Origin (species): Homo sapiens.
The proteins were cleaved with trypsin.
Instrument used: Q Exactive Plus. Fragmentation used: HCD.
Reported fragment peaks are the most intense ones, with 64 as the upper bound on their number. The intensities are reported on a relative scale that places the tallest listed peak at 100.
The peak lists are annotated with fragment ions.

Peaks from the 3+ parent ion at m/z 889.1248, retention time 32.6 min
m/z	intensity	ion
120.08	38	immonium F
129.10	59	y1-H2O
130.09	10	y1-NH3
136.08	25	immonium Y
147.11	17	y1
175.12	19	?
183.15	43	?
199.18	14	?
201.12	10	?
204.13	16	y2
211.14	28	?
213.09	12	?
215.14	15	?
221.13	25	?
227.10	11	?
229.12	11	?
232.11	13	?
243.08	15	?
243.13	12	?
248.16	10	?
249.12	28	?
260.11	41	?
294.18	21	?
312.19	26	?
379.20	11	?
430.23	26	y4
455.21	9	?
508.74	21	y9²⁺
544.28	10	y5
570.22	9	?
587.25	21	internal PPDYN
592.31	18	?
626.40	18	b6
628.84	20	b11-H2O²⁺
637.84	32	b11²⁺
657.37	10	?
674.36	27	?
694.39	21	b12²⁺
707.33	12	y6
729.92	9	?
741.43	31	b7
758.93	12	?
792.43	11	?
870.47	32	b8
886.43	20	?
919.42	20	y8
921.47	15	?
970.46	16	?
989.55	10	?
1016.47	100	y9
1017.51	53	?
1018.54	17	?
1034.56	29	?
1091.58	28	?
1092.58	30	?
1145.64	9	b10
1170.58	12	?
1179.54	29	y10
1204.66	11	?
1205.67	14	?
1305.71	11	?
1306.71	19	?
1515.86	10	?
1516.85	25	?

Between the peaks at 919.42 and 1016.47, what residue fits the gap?
Peak-to-peak difference 97.05; matches proline (P), residue mass 97.05.

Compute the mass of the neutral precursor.
From (m/z − 1.00728) × 3 we get 2664.353 Da.

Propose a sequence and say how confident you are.
RLGSLVDEFKELVYPPDYNPEGK
Est. probability: 0.99

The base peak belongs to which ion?
m/z 1016.47 is due to y9, that is, the last 9 residues (PPDYNPEGK), charge 1+.

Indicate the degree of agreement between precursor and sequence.
Calculated m/z 889.1218 implies an error of +3.4 ppm.